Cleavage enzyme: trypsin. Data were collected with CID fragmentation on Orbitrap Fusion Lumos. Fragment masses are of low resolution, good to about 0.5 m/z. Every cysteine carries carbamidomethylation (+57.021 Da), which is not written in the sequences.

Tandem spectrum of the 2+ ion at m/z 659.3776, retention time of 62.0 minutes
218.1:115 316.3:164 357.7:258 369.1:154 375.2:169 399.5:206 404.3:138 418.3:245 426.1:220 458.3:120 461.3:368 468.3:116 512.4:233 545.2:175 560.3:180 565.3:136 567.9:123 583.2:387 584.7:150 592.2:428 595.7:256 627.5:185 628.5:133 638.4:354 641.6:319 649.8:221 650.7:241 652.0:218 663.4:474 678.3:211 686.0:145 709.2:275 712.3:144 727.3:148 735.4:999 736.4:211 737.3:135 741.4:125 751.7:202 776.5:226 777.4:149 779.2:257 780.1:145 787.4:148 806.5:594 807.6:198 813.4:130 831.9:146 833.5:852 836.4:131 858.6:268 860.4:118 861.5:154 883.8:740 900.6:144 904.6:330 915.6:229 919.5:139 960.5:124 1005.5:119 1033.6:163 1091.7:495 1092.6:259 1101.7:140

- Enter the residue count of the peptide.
  The peptide has 13 residues.

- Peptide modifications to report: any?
  Yes, it has oxidation on M9.

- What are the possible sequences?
  LIGDLAGLM[+15.9949]ASLK
Confidence: secure, 99%
Runners-up: none close

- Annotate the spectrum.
  418.3 y(4)+; 512.4 b(5)+; 565.3 y(5)+; 583.2 b(6)+; 650.7 parent-H2O++; 678.3 y(6)+; 735.4 y(7)+; 736.4 y(7)+ 13C; 806.5 y(8)+; 807.6 y(8)+ 13C; 900.6 b(9)+; 919.5 y(9)+; 1091.7 y(11)+; 1092.6 y(11)+ 13C